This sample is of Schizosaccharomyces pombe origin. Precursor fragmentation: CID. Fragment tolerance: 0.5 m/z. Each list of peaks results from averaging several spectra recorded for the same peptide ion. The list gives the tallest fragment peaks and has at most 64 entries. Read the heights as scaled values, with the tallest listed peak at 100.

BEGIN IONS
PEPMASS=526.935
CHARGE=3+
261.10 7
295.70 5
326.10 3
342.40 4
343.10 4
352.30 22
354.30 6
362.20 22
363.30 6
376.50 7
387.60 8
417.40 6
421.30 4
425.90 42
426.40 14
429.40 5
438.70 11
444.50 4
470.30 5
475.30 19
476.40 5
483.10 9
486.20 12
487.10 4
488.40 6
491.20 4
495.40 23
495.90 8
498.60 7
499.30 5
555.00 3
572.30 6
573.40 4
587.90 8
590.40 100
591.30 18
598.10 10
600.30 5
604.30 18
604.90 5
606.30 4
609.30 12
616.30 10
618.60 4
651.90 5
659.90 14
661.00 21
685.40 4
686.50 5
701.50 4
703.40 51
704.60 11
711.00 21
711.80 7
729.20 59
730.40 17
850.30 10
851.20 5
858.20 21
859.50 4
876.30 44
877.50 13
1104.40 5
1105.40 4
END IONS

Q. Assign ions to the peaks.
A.
y2 +NK 261.10
y3 +T 362.20
y4 +L 475.30
y5 +D 590.40
y5++ 295.70
y6 +I 703.40
y6++ 352.30
y7 +F 850.30
y7++ 425.90
y10++ +EDI 604.30
y11++ +I 661.00
b5 616.30
b6 +I 729.20
b7 +F 876.30
b7++ 438.70
b8++ +I 495.40
b9 +D 1104.40
b10++ +L 609.30
b11++ +T 659.90
y5-H2O 572.30
y6-H2O 685.40
b4-H2O 483.10
b5-H2O 598.10
b8-H2O++ 486.20
y3 isotope 363.30
y4 isotope 476.40
y5 isotope 591.30
y6 isotope 704.60
y7 isotope 851.20
b9 isotope 1105.40

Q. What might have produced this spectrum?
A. {"EEIEDIFIDLTNK": 0.99}